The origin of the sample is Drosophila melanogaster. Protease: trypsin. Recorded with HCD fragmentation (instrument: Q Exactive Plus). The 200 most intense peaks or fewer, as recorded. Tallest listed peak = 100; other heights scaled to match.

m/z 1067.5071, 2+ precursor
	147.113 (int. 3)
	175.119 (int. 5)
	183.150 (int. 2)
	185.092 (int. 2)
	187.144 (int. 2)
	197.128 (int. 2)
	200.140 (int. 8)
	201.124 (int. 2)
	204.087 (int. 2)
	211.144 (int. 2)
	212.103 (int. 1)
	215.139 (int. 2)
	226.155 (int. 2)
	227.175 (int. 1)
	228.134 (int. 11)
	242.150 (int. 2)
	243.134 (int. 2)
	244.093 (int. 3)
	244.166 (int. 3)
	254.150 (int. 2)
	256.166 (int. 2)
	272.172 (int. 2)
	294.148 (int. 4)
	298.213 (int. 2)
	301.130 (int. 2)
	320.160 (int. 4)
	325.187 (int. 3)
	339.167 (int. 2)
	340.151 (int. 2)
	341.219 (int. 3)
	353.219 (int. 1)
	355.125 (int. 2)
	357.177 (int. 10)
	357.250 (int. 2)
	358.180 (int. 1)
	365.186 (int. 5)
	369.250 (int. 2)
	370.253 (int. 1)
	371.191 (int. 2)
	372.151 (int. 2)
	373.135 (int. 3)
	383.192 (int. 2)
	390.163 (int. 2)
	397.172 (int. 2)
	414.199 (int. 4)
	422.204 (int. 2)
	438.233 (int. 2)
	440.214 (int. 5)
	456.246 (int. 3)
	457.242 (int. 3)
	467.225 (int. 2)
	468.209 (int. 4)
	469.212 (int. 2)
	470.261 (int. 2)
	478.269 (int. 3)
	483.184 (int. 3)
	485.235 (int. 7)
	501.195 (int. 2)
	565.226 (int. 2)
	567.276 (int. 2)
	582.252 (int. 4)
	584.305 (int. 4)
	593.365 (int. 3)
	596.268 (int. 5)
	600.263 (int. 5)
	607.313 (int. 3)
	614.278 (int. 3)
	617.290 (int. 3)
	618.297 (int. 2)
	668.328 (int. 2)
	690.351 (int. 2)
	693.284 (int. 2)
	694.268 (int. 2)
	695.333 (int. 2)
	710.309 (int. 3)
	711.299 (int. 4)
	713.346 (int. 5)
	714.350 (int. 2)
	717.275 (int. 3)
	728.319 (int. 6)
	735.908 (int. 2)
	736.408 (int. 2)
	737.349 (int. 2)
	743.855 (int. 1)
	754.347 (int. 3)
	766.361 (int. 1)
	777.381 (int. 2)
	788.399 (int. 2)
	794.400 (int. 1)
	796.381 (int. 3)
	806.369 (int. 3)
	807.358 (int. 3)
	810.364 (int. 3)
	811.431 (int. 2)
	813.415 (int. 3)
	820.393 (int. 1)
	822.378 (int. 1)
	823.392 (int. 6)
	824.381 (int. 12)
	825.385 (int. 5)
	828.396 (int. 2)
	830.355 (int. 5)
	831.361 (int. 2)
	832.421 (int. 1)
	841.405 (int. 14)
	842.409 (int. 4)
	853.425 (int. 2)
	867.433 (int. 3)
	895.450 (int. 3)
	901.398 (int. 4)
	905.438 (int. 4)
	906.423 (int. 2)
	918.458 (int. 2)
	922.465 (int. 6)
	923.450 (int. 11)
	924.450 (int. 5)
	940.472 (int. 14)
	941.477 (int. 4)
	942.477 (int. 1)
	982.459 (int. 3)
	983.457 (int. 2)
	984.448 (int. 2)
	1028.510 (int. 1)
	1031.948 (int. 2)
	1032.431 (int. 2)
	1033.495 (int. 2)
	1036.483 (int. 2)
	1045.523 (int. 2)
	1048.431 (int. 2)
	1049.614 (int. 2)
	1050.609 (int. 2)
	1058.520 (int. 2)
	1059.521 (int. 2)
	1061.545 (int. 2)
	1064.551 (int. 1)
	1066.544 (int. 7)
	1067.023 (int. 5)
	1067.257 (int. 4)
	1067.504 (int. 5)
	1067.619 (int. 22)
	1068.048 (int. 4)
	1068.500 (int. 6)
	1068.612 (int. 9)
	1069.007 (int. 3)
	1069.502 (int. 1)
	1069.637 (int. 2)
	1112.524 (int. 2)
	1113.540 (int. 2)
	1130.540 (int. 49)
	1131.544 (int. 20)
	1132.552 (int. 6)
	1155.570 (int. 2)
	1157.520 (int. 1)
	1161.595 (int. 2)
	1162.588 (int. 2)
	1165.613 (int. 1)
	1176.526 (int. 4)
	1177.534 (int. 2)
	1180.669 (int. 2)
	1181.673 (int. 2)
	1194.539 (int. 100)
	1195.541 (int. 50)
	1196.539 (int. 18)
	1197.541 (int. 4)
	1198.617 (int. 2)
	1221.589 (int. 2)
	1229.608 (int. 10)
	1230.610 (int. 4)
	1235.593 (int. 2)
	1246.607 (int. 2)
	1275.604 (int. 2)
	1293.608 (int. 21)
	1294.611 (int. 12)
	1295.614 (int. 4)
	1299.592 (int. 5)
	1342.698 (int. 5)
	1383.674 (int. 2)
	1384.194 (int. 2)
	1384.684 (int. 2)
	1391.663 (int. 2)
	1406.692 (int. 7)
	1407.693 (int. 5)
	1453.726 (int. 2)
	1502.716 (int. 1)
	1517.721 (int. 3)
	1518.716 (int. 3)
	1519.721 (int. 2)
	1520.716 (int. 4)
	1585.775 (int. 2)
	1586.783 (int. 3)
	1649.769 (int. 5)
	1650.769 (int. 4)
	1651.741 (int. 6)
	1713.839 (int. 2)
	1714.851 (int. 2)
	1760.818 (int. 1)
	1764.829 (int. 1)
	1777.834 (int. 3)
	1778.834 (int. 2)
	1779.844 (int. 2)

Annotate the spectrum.
147.11 is y1 +K, 294.15 is y2 +M[+15.9949], 365.19 is y3 +A, 478.27 is y4 +L, 607.31 is y5 +E, 754.35 is y6 +M[+15.9949], 867.43 is y7 +L, 982.46 is y8 +D, 1194.54 is y10 +PD, 1293.61 is y11 +V, 1406.69 is y12 +L, 1649.77 is y14 +DQ, 1777.83 is y16 +GA, 228.13 is b2 +NL, 357.18 is b3 +E, 414.20 is b4 +G, 485.24 is b5 +A, 600.26 is b6 +D, 728.32 is b7 +Q, 841.41 is b8 +L, 940.47 is b9 +V, 690.35 is y6-CH4SO, 918.46 is y8-CH4SO, 1130.54 is y10-CH4SO, 1176.53 is y10-H2O, 1229.61 is y11-CH4SO, 1275.60 is y11-H2O, 1342.70 is y12-CH4SO, 695.33 is y12-NH3++, 1517.72 is y13-NH3, 1585.78 is y14-CH4SO, 1713.84 is y16-CH4SO, 1760.82 is y16-NH3, 339.17 is b3-H2O, 340.15 is b3-NH3, 397.17 is b4-NH3, 467.23 is b5-H2O, 468.21 is b5-NH3, 582.25 is b6-H2O, 710.31 is b7-H2O, 711.30 is b7-NH3, 823.39 is b8-H2O, 824.38 is b8-NH3, 922.47 is b9-H2O, 923.45 is b9-NH3, 200.14 is a2, 457.24 is a5, 813.42 is a8, 1067.50 is p++, 197.13 is VP internal, 215.14 is LE-CO internal, 242.15 is QL internal, 243.13 is LE internal, 244.09 is DQ internal, 341.22 is QLV internal, 371.19 is LEGA internal, 372.15 is GADQ internal, 373.14 is EGAD internal, 456.25 is DQLV internal, 717.28 is PDDLM[+15.9949]E internal, 358.18 is b3 isotope, 469.21 is b5-NH3 isotope, 825.39 is b8-NH3 isotope, 842.41 is b8 isotope, 924.45 is b9-NH3 isotope, 941.48 is b9 isotope, 942.48 is b9 2nd isotope, 983.46 is y8 isotope, 1131.54 is y10-CH4SO isotope, 1132.55 is y10-CH4SO 2nd isotope, 1177.53 is y10-H2O isotope, 1195.54 is y10 isotope, 1196.54 is y10 2nd isotope, 1197.54 is y10 3rd isotope, 1230.61 is y11-CH4SO isotope, 1294.61 is y11 isotope, 1295.61 is y11 2nd isotope, 1407.69 is y12 isotope, 1518.72 is y13-NH3 isotope, 1519.72 is y13-NH3 2nd isotope, 1520.72 is y13-NH3 3rd isotope, 1586.78 is y14-CH4SO isotope, 1650.77 is y14 isotope, 1714.85 is y16-CH4SO isotope, 1778.83 is y16 isotope, 1779.84 is y16 2nd isotope

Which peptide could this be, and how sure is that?
* NLEGADQLVPDDLM[+15.9949]ELAM[+15.9949]K: 0.99

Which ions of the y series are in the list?
y1, y2, y3, y4, y5, y6, y7, y8, y10, y11, y12, y14 and y16.

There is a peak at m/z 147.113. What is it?
For m/z 147.113, the assignment is y1: the last residue (K), charge 1+.

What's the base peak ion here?
It is y10 at m/z 1194.539: the last 10 residues (PDDLMELAMK), charge 1+.